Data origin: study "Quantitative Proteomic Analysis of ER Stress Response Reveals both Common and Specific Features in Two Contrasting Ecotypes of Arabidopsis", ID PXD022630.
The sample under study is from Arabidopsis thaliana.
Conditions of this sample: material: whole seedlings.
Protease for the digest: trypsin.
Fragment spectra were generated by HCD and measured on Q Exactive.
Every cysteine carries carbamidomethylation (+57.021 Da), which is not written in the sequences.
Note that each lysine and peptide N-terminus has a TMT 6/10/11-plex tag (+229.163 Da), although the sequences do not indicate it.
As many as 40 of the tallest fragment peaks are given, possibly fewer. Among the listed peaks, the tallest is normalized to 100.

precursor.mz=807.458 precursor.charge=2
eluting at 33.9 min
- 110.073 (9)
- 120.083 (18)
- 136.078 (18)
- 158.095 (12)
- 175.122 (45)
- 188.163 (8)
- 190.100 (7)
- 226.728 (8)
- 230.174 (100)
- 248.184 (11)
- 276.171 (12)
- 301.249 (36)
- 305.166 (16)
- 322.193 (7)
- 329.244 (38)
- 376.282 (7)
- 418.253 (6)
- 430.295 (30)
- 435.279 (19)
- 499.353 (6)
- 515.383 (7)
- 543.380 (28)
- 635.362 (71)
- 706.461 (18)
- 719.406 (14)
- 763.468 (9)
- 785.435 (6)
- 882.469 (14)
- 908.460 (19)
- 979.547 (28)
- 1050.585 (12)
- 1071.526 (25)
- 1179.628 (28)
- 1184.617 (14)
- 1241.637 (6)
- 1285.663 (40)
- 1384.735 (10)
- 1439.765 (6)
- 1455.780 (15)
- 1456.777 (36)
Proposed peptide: VTLYGTDAEIFR
Probability: 99%
Mods: only the fixed ones; Molecular formula: C71[13C]4H117N16[15N]O22; Intensity explained: 76%; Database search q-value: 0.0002; From protein: DNA repair RAD52-like protein 1, mitochondrial (RAD52-1, Q9FVV7); Location: 121-132
Assigned peaks:
m/z 120.083: Imm-F
m/z 136.078: Imm-Y
m/z 158.095: y1-NH3
m/z 175.122: y1
m/z 230.174: cleaved tag
m/z 301.249: a1
m/z 305.166: y2-NH3
m/z 322.193: y2
m/z 329.244: b1
m/z 418.253: y3-NH3
m/z 430.295: b2
m/z 435.279: y3
m/z 515.383: a3
m/z 543.380: b3
m/z 635.362: y5
m/z 763.468: b5
m/z 908.460: y8
m/z 979.547: b7
m/z 1050.585: b8
m/z 1071.526: y9
m/z 1179.628: b9
m/z 1184.617: y10
m/z 1285.663: y11